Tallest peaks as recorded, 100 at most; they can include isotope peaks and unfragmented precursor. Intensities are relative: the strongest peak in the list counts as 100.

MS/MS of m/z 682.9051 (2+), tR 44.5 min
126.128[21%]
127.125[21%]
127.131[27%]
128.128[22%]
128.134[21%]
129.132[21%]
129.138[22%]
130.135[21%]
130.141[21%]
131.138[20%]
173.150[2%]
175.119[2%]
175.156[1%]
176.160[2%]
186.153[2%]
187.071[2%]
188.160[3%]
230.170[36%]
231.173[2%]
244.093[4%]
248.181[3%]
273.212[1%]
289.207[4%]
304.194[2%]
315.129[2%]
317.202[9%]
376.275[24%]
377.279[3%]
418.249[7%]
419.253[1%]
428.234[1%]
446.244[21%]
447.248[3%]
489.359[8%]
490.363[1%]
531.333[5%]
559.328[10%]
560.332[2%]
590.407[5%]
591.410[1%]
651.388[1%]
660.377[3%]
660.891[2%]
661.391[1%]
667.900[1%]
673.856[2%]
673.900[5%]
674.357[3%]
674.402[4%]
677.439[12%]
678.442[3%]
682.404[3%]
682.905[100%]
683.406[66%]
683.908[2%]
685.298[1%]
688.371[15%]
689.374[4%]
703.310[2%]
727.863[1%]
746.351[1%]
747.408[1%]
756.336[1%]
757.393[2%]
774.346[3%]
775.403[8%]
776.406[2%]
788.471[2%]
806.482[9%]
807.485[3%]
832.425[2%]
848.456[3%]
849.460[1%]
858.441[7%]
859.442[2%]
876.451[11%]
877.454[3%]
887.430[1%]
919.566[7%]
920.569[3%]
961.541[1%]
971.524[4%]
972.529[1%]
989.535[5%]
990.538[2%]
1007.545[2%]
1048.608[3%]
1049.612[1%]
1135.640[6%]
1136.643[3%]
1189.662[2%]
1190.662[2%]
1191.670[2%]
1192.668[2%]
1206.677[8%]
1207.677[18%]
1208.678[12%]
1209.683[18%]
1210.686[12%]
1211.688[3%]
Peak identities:
m/z 376.28: y(1) +K[TMT6plex]
m/z 489.36: y(2) +I
m/z 590.41: y(3) +T
m/z 677.44: y(4) +S
m/z 806.48: y(5) +E
m/z 919.57: y(6) +I
m/z 1048.61: y(7) +E
m/z 317.20: b(1) +[TMT6plex]-S
m/z 446.24: b(2) +E
m/z 559.33: b(3) +I
m/z 688.37: b(4) +E
m/z 775.40: b(5) +S
m/z 876.45: b(6) +T
m/z 989.54: b(7) +I
m/z 788.47: y(5)-H2O
m/z 428.23: b(2)-H2O
m/z 757.39: b(5)-H2O
m/z 858.44: b(6)-H2O
m/z 971.52: b(7)-H2O
m/z 289.21: a(1)
m/z 418.25: a(2)
m/z 531.33: a(3)
m/z 660.38: a(4)
m/z 747.41: a(5)
m/z 848.46: a(6)
m/z 961.54: a(7)
m/z 673.90: p-H2O(2+)
m/z 682.91: p(2+)
m/z 230.17: intact tag
m/z 126.13: reporter
m/z 127.13: reporter
m/z 127.13: reporter
m/z 128.13: reporter
m/z 128.13: reporter
m/z 129.13: reporter
m/z 129.14: reporter
m/z 130.14: reporter
m/z 130.14: reporter
m/z 131.14: reporter
m/z 231.17: intact tag iso1
m/z 377.28: y(1) iso1
m/z 419.25: a(2) iso1
m/z 447.25: b(2) iso1
m/z 490.36: y(2) iso1
m/z 560.33: b(3) iso1
m/z 591.41: y(3) iso1
m/z 674.40: p-H2O(2+) iso1
m/z 678.44: y(4) iso1
m/z 683.41: p(2+) iso1
m/z 683.91: p(2+) iso2
m/z 689.37: b(4) iso1
m/z 776.41: b(5) iso1
m/z 807.49: y(5) iso1
m/z 849.46: a(6) iso1
m/z 859.44: b(6)-H2O iso1
m/z 877.45: b(6) iso1
m/z 920.57: y(6) iso1
m/z 972.53: b(7)-H2O iso1
m/z 990.54: b(7) iso1
m/z 1049.61: y(7) iso1
Rank 1: [TMT6plex]-SEIESTIK[TMT6plex]
Match confidence: 99%
Close rivals: none close
Modified residues: a TMT 6/10/11-plex tag on the N-terminus and a TMT 6/10/11-plex tag on K8
Molecular formula: C54[13C]8H107N11[15N]2O20
Theoretical neutral mass: 1363.7964 Da
Explained intensity: 82%
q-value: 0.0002
Protein match: Dystrophin, isoforms A/C/F/G/H (Dys, Q9VDW6)
Location: 1432-1439
Species: Drosophila melanogaster
Observed mass: 1363.796 Da

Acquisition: Origin (species): Drosophila melanogaster. Experimental condition: run type: fraction series; strain: w1118; material: thorax (skeletal muscle), male; mixed conditions: age 1 week and 8 weeks; fraction: 8. Proteolysis was carried out with trypsin. Mass spectrometer: Orbitrap Fusion. Fragmentation method: HCD.